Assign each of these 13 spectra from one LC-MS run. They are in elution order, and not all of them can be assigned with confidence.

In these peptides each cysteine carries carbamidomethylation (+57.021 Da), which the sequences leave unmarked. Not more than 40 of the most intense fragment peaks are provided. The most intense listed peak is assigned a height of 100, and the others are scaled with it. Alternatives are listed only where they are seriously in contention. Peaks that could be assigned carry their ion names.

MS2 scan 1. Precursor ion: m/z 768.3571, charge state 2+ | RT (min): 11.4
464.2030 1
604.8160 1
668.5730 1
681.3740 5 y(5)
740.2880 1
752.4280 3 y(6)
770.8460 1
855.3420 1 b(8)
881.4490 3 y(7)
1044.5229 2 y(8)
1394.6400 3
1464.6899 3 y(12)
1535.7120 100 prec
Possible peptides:
1) AAGEYYEAHQQLR: 90%
Monoisotopic mass: 1534.7165 Da | Matched intensity: 93% | Measured neutral mass: 1534.700 Da | Residues whose order the peaks leave open: A2-Y5, H9-R13

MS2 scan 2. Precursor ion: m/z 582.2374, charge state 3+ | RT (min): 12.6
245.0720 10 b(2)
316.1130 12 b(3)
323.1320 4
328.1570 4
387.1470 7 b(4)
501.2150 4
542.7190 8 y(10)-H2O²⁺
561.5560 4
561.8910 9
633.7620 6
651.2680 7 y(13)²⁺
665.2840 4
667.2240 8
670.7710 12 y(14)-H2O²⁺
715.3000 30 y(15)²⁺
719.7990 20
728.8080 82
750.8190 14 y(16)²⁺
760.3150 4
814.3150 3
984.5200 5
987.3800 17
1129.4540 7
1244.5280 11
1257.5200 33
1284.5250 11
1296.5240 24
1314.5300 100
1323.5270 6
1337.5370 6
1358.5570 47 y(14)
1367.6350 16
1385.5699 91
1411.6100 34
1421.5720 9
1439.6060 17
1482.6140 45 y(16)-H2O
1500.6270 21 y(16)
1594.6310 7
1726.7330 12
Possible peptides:
1) DEAAGGAAAGTQAESMQR + an aluminium ion in place of three protons (+23.958 Da) (site open): 25%
2) other: 75%
Measured neutral mass: 1743.690 Da

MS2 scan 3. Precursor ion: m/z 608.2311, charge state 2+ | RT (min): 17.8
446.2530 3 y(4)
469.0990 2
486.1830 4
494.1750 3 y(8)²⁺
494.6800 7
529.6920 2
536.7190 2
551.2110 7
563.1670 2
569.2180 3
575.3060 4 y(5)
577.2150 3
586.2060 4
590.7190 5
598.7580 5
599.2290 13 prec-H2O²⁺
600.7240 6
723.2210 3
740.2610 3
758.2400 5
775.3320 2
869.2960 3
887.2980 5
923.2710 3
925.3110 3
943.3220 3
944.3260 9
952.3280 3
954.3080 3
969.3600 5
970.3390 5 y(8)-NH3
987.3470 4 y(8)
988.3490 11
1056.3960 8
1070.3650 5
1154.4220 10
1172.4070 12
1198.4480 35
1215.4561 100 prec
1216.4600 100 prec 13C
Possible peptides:
1) DITEEEGLEK and an iron(III) ion in place of three protons (+52.911 Da), position not fixed by the fragments: 40%
2) other: 60%
Measured neutral mass: 1214.448 Da

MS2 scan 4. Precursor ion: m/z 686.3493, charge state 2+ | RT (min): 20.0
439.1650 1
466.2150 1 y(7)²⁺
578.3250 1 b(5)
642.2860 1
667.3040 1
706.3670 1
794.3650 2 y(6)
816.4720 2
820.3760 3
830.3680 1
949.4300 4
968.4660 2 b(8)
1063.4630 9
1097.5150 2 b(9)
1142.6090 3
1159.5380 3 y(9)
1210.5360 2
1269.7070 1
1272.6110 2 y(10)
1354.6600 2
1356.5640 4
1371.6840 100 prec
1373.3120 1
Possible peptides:
1) VLDIHQDFEQK: 90%
Monoisotopic mass: 1370.6830 Da | Matched intensity: 75% | Measured neutral mass: 1370.684 Da | Residues whose order the peaks leave open: D3-I4, Q6-F8, Q10-K11

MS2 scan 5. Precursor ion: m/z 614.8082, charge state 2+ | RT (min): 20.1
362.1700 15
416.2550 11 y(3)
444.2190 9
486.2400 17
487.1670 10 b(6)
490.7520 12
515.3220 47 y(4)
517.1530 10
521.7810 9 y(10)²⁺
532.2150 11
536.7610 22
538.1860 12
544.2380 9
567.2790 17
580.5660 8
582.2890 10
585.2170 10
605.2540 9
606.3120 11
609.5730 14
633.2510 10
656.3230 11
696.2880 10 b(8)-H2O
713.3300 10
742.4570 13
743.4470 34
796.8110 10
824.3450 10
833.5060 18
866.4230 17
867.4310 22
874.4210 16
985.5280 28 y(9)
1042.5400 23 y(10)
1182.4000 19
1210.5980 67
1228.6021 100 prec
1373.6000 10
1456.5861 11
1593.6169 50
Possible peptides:
1) GEGGGENLVQLR: 90%
Monoisotopic mass: 1227.6208 Da | Matched intensity: 31% | Measured neutral mass: 1227.602 Da | Residues whose order the peaks leave open: G1-E2, G4-E6, N7-L8, Q10-R12

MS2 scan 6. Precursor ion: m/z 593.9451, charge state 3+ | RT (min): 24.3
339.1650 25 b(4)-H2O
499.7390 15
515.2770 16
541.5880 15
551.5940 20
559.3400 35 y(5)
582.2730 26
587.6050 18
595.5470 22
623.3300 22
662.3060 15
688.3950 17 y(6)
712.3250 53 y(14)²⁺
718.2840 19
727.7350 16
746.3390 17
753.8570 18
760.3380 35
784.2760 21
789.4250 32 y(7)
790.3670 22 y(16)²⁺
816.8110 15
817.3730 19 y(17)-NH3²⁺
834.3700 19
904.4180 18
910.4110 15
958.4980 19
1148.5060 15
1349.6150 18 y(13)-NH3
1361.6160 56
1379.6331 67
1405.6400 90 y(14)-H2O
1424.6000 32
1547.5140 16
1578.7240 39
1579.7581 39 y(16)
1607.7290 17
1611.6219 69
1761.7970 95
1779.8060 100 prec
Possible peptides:
1) EAGVGPEAAANTEAVIEK + an aluminium ion in place of three protons (+23.958 Da) (site open): 40%
2) other: 60%
Measured neutral mass: 1778.813 Da

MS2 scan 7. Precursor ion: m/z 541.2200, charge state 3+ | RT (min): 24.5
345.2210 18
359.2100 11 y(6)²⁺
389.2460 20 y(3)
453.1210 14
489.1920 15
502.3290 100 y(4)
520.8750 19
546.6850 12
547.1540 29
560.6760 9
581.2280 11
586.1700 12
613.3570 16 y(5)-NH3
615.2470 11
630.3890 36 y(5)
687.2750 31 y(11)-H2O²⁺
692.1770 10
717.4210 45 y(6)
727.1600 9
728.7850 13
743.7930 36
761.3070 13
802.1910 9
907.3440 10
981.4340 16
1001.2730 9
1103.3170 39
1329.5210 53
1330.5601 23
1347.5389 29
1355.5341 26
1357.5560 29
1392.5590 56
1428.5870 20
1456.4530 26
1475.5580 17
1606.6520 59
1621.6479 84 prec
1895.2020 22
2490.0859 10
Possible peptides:
1) TEEEYAESQLTLR + an iron(III) ion in place of three protons (+52.911 Da) (site open): 40%
2) other: 60%
Measured neutral mass: 1620.638 Da

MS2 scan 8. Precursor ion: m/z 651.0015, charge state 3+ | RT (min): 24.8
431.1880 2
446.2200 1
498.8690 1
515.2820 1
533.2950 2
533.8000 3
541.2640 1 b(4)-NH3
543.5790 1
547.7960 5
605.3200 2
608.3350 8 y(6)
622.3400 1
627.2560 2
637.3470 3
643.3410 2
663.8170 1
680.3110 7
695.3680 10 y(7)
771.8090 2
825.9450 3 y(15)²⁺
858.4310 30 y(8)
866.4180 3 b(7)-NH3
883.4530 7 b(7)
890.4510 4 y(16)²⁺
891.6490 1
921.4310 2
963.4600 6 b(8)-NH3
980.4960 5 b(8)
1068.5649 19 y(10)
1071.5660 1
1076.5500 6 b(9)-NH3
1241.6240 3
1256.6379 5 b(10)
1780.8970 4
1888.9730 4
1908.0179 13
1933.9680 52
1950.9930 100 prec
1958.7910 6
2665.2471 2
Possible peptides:
1) (carb)-KEEKPVEPIYSGALGYK: 40%
2) other: 60%
Measured neutral mass: 1949.983 Da

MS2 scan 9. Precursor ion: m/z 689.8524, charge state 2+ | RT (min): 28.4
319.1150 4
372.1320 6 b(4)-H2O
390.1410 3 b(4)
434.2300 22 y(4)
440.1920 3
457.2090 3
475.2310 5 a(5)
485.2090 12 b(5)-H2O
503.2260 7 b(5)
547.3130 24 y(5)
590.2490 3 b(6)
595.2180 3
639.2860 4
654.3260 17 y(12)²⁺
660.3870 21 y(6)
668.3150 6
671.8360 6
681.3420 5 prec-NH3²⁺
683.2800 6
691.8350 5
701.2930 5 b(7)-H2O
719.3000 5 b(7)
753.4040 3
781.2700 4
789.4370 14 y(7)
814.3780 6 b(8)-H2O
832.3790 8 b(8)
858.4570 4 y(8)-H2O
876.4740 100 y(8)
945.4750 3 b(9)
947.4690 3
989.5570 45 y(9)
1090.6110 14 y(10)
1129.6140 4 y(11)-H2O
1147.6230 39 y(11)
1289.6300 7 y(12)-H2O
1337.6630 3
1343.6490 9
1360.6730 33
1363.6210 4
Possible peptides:
1) ACGTISELIGTTR: 99%
Monoisotopic mass: 1377.6922 Da | Matched intensity: 79% | Measured neutral mass: 1377.690 Da | Residues whose order the peaks leave open: G10-R13

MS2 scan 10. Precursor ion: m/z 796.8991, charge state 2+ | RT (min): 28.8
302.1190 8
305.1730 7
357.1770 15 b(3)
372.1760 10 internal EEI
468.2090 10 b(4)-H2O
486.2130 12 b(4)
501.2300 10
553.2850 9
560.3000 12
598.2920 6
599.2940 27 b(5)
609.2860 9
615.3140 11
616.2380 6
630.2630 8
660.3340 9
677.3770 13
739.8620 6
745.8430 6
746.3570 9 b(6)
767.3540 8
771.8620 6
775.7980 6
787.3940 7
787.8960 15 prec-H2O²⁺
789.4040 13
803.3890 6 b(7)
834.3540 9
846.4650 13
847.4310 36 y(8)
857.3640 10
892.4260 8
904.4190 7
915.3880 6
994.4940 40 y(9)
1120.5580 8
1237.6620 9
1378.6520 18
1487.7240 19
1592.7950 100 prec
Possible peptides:
1) VQEEIFGPVCTVSK: 90%
Monoisotopic mass: 1591.7916 Da | Matched intensity: 51% | Measured neutral mass: 1591.784 Da | Residues whose order the peaks leave open: V1-E3, P8-K14

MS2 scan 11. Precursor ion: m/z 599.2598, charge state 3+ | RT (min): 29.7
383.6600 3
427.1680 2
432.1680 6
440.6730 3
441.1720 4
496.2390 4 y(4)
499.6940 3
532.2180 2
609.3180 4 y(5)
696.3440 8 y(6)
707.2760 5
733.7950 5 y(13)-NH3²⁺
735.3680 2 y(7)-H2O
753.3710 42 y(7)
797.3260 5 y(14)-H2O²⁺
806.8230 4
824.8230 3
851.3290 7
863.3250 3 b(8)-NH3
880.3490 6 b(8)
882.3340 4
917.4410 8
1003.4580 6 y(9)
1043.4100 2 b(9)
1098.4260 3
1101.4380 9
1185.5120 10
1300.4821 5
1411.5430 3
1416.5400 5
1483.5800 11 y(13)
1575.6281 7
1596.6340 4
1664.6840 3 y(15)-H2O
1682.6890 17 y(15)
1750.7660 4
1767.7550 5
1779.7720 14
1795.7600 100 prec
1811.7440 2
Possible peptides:
1) LAQAINESYGSLDSFK with an iron(III) ion in place of three protons (+52.911 Da) (unlocalised): 90%
Measured neutral mass: 1794.758 Da

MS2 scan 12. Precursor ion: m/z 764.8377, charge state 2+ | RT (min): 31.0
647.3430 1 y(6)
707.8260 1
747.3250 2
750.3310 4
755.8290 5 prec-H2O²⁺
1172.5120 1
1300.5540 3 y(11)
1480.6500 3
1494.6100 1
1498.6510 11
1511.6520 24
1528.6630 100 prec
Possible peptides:
1) DIELVMQQASVSR, carrying an iron(III) ion in place of three protons (+52.911 Da) at an undetermined site: 40%
2) other: 60%
Measured neutral mass: 1527.661 Da

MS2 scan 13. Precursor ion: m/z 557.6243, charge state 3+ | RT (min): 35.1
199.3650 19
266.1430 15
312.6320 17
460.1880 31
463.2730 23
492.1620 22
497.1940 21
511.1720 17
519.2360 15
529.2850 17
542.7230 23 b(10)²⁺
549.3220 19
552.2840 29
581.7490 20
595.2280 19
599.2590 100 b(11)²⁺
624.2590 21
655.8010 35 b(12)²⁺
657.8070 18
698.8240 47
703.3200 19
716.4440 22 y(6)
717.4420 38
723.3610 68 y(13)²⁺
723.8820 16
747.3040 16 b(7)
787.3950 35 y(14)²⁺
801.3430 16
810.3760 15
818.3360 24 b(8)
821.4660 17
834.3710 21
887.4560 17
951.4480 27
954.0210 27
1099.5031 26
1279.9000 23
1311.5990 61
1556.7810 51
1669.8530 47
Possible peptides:
1) PQGAFDMAHEILTLK: 85%
2) other: 15%
Monoisotopic mass: 1669.8498 Da | Matched intensity: 29% | Measured neutral mass: 1669.851 Da | Residues whose order the peaks leave open: G3-M7, T13-K15

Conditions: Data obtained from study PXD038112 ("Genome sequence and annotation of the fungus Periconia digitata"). Organism: Periconia digitata. The sample: strain: Y3 (CNCM I-4278); material: mycelium. Enzyme used for proteolysis: trypsin. Acquisition instrument: timsTOF Pro.